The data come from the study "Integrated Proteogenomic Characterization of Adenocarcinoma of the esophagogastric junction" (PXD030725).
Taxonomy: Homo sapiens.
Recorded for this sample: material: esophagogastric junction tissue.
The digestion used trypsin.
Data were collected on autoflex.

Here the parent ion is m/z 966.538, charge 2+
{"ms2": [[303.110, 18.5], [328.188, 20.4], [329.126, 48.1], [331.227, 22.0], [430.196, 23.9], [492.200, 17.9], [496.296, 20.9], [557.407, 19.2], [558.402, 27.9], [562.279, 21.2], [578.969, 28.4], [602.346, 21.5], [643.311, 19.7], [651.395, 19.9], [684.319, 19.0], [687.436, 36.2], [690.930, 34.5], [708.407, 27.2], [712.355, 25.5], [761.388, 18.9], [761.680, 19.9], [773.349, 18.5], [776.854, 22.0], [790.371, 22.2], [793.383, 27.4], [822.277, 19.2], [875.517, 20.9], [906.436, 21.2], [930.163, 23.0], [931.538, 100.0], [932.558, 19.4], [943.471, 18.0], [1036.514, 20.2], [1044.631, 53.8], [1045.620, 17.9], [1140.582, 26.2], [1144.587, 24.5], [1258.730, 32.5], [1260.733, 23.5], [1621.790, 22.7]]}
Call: MQSLTLDVLGTSELLLAK
Confidence in the match: strong, 90%
Alternative assignments: none found
Chemical formula: C85H150N20O28S | Monoisotopic mass: 1931.0649 Da | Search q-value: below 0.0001 | Protein: Arf-GAP with SH3 domain, ANK repeat and PH domain-containing protein 2 (ASAP2, O43150) | Species: Homo sapiens | Order taken from the database: M1-L6, D7-V8, G10-E13, L16-K18
Fragment matches:
| m/z | ion |
|---|---|
| 328.188 | internal-LDV |
| 329.126 | b3-H2O+ |
| 331.227 | y3+ |
| 557.407 | y5+ |
| 931.538 | y9+ |
| 1044.631 | y10+ |
| 1258.730 | y12+ |